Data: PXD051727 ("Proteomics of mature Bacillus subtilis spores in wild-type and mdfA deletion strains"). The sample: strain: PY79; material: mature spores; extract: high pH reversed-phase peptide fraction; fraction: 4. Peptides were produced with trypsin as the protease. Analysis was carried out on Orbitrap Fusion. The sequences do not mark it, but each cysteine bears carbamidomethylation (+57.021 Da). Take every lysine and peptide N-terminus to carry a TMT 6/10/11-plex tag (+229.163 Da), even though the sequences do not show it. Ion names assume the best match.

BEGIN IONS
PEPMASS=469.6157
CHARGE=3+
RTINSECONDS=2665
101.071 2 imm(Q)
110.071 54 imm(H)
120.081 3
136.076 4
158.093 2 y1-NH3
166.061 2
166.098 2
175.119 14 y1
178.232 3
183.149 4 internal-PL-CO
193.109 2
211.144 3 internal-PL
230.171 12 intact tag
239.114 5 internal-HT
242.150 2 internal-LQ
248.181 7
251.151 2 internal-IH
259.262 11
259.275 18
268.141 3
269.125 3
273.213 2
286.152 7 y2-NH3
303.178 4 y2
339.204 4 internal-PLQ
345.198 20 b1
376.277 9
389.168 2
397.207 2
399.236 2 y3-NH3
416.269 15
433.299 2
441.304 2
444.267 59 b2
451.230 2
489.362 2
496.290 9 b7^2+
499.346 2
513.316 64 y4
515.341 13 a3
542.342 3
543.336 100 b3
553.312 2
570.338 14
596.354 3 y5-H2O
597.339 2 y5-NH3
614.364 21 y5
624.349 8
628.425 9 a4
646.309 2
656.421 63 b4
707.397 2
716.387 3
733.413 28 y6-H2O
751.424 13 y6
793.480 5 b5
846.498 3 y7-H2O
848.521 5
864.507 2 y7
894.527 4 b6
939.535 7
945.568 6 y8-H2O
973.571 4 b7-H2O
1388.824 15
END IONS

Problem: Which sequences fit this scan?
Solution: DVVIHTPLQR (0.99)

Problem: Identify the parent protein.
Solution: L-threonine dehydratase biosynthetic IlvA (ilvA, P37946), residues 25 to 34.

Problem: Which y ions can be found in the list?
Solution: y1, y2, y4, y5, y6 and y7.